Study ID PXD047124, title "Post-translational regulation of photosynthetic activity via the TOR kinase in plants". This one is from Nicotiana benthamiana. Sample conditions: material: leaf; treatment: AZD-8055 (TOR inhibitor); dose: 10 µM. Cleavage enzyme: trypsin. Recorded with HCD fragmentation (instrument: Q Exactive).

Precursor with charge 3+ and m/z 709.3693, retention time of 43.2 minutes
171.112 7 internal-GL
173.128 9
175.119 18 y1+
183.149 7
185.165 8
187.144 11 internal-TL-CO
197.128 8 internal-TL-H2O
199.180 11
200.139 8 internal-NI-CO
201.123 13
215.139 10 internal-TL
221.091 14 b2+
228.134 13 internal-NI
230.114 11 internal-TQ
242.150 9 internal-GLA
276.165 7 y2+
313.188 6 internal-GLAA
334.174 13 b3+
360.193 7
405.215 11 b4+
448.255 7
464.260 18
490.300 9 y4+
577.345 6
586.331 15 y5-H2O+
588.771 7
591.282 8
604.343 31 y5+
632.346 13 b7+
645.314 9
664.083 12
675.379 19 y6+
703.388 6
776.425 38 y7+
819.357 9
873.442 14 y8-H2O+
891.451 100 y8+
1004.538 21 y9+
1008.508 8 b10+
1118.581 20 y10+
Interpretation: YGLAAGVFTQNIDTANTLTR (99%)
Mods: none | Molecular formula: C93H148N26O31 | Calculated monoisotopic mass: 2125.0804 Da | Matched intensity: 76% | Cleavages seen: 13 of 19 | Precursor neutral mass: 2125.086 Da